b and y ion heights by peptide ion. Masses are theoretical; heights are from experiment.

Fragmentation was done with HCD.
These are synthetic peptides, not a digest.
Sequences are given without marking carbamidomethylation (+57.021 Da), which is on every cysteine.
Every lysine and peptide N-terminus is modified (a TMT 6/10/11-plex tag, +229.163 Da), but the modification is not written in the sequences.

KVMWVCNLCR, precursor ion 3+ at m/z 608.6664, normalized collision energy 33
1) (175.119,875) y1
2) (294.218,375) b1++
3) (343.752,625) b2++
4) (409.272,1000) b3++
5) (502.312,625) b4++
6) (551.846,625) b5++
7) (631.861,375) b6++
8) (688.883,750) b7++
9) (722.307,500) y5
10) (745.425,375) b8++
11) (821.376,375) y6
12) (825.440,250) b9++
13) (1007.455,375) y7
14) (1138.495,250) y8
15) (1237.564,125) y9

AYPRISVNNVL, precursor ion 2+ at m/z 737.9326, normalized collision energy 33
1) (132.102,20) y1
2) (231.170,60) y2
3) (301.207,160) b1
4) (415.758,10) b5++
5) (459.274,30) b6++
6) (464.271,160) b2
7) (508.808,30) b7++
8) (565.830,140) b8++
9) (622.851,1000) b9++
10) (672.385,710) b10++
11) (717.424,20) b4
12) (1011.595,100) y9
13) (1016.609,20) b7
14) (1130.652,40) b8
15) (1174.658,80) y10
16) (1244.695,70) b9

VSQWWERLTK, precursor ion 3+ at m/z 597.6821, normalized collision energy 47
1) (329.239,450) b1
2) (373.758,140) y4++
3) (376.276,630) y1
4) (416.271,390) b2
5) (477.323,650) y2
6) (531.319,50) y6++
7) (544.329,1000) b3
8) (590.407,380) y3
9) (601.319,100) b7++
10) (624.359,60) y7++
11) (730.409,350) b4
12) (731.904,90) y9++
13) (916.488,90) b5
14) (1045.530,50) b6
15) (1061.630,30) y6

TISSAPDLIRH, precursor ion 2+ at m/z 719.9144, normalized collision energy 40
1) (156.077,960) y1
2) (312.178,110) y2
3) (331.218,1000) b1
4) (425.262,60) y3
5) (444.302,420) b2
6) (531.334,330) b3
7) (538.346,660) y4
8) (618.366,550) b4
9) (642.380,140) b10++
10) (653.373,20) y5
11) (689.403,710) b5
12) (750.426,110) y6
13) (821.463,50) y7
14) (901.483,920) b7
15) (908.495,80) y8
16) (995.527,120) y9
17) (1014.567,180) b8
18) (1108.611,120) y10

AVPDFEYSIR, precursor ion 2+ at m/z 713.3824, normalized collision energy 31
1) (175.119,230) y1
2) (288.203,20) y2
3) (301.207,450) b1
4) (375.235,20) y3
5) (400.276,810) b2
6) (513.748,10) y8++
7) (538.298,300) y4
8) (612.355,550) b4
9) (667.341,20) y5
10) (759.424,110) b5
11) (814.409,760) y6
12) (888.466,370) b6
13) (1026.489,1000) y8
14) (1051.530,120) b7
15) (1125.557,260) y9
16) (1138.562,130) b8
17) (1251.646,70) b9

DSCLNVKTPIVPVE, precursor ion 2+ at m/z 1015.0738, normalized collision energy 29
1) (247.129,20) y2
2) (344.182,190) y3
3) (345.197,50) b1
4) (432.229,10) b2
5) (443.250,40) y4
6) (592.260,10) b3
7) (638.360,90) b7++
8) (653.387,20) y6
9) (688.884,230) b8++
10) (705.344,20) b4
11) (737.410,20) b9++
12) (793.952,550) b10++
13) (819.387,20) b5
14) (842.979,50) y13++
15) (843.487,1000) b11++
16) (892.013,20) b12++
17) (918.455,30) b6
18) (941.547,80) b13++
19) (1275.713,30) b7
20) (1376.761,30) b8
21) (1586.898,20) b10
22) (1685.966,40) b11